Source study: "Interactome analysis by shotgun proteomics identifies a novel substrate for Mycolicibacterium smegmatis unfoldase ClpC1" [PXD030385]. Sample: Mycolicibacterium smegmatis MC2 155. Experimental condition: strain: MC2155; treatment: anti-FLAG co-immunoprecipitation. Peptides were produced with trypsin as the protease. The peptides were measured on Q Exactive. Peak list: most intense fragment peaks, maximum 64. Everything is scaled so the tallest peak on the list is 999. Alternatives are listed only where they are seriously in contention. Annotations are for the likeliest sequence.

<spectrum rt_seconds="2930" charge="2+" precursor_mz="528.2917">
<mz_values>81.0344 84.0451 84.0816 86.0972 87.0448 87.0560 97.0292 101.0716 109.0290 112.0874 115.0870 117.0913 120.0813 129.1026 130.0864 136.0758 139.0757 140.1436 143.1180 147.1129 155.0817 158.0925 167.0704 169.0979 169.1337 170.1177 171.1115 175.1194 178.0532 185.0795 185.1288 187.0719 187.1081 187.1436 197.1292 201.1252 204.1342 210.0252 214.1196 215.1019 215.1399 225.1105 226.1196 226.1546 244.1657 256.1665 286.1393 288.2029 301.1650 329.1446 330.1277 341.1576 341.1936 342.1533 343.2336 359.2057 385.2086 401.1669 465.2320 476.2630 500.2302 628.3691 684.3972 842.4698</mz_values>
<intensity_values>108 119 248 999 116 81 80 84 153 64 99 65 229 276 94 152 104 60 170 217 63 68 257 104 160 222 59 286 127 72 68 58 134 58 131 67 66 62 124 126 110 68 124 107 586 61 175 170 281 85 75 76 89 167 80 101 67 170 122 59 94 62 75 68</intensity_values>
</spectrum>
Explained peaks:
y1 +K 147.1129
y2 +P 244.1657
y3 +V 343.2336
y6 +DAV 628.3691
y8 +DV 842.4698
b3 +GGV 214.1196
b4 +D 329.1446
y1-H2O 129.1026
y1-NH3 130.0864
y2-H2O 226.1546
a2 87.0560
Imm-K-NH3 84.0816
Possible peptides:
  GGVDVDAVVPK, probability 99%
Molecular formula: C46H78N12O16
Precursor mass error: +2.8 ppm
Protein: Histidinol dehydrogenase (hisD, A0QX81)
Protein positions: 31-41
Taxon: Mycolicibacterium smegmatis